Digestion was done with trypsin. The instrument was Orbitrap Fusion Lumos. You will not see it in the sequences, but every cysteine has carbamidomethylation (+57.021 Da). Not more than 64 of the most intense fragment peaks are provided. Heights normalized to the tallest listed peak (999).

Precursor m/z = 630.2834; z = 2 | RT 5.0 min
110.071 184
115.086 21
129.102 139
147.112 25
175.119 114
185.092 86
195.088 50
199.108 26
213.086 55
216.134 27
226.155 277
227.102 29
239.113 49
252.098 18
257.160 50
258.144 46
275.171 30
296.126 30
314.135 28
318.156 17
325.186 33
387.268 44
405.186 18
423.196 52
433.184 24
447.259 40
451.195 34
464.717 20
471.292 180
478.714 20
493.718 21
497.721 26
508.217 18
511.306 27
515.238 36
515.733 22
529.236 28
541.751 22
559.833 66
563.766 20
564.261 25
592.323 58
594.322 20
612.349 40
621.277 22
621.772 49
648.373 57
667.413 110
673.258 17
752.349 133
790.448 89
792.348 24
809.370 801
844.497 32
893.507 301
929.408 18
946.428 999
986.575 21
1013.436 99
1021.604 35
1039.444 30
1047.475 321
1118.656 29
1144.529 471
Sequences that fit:
- DPTHGCGNFVR: 99%
Modifications: only the fixed ones; Elemental formula: C52H78N18O17S; Error: +0.7 ppm; Intensity explained: 65%
Fragment annotation:
946.428  y8
809.370  y7
1144.529  y10
1047.475  y9
110.071  imm(H)
752.349  y6
175.119  y1
185.092  a2
592.323  y5
213.086  b2
423.196  a4
195.088  int. HG
257.160  y2-NH3
239.113  int. TH
621.772  p-NH3(2+)
515.238  y9-H2O(2+)
451.195  b4
296.126  b3-H2O
314.135  b3
199.108  int. PT
433.184  b4-H2O
792.348  y7-NH3
515.733  y9-NH3(2+)
621.277  p-H2O(2+)
563.766  y10-H2O(2+)
508.217  b5
929.408  y8-NH3
405.186  y7(2+)